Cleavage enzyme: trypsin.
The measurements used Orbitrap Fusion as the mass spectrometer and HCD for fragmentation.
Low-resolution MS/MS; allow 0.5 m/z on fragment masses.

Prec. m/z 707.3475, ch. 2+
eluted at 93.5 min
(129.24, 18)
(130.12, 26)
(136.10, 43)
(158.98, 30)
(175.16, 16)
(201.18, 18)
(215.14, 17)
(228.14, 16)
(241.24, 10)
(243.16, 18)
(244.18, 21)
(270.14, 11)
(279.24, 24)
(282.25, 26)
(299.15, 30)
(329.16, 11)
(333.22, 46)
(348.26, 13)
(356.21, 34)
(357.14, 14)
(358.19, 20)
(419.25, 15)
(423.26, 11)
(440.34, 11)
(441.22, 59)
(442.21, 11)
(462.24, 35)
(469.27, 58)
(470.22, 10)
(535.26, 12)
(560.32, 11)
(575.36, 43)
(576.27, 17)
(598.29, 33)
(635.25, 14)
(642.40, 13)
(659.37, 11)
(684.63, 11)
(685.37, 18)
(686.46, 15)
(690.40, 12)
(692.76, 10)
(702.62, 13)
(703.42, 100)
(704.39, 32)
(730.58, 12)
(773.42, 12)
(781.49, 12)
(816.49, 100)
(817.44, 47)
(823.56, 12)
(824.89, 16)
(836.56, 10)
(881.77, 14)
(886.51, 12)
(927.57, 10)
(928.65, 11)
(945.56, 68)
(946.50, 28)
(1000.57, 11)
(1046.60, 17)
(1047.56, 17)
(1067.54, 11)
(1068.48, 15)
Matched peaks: 175.16: y1 | 241.24: b2 | 333.22: y3 | 356.21: b3 | 441.22: a4 | 462.24: y4 | 469.27: b4 | 470.22: b4 iso1 | 575.36: y5 | 576.27: y5 iso1 | 598.29: b5 | 685.37: y6-H2O | 703.42: y6 | 704.39: y6 iso1 | 816.49: y7 | 817.44: y7 iso1 | 927.57: y8-H2O | 945.56: y8 | 946.50: y8 iso1
Rank 1: [-17.0265]-QEDLEIQLEGTR
Certainty: 99%
Modifications: cyclisation to pyroglutamate on the N-terminus
Precursor mass error: +1.5 ppm
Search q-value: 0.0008
Measured neutral mass: 1412.680 Da
Order taken from the database: Q1-E2, G10-T11